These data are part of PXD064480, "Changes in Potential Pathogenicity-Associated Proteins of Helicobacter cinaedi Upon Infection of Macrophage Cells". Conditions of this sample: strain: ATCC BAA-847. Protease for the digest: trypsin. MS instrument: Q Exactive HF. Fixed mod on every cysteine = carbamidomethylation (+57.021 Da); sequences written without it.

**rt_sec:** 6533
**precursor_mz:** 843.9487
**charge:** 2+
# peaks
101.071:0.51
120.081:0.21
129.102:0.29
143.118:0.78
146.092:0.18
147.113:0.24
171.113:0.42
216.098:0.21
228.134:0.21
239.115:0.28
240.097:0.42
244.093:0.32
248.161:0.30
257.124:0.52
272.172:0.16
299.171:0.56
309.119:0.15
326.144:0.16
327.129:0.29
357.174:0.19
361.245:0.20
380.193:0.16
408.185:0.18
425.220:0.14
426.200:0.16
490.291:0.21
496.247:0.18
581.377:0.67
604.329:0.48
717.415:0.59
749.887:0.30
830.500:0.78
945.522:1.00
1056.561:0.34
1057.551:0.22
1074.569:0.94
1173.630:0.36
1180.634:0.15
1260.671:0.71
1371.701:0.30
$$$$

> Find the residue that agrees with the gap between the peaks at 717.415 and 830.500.
Subtraction gives 113.085, which matches the residue mass of leucine or isoleucine (L/I) (113.084).

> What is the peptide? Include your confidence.
AVQQSVEN(+0.98)LLNELTK
Conf.: almost certain

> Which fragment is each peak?
y1 = 147.11, y2 = 248.16, y3 = 361.25, y4 = 490.29, y5 = 604.33, y6 = 717.42, y7 = 830.50, y8 = 945.52, y9 = 1074.57, y10 = 1173.63, y11 = 1260.67, b2 = 171.11, b3 = 299.17, y1-H2O = 129.10, y9-H2O = 1056.56, y9-NH3 = 1057.55, y12-NH3 = 1371.70, y13-H2O++ = 749.89, b5-H2O = 496.25, a2 = 143.12, internal-QS = 216.10, internal-VQ = 228.13, internal-NE = 244.09, internal-QQ = 257.12, immonium Q = 101.07

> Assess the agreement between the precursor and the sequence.
Theoretical m/z 843.9491; mass error -0.4 ppm.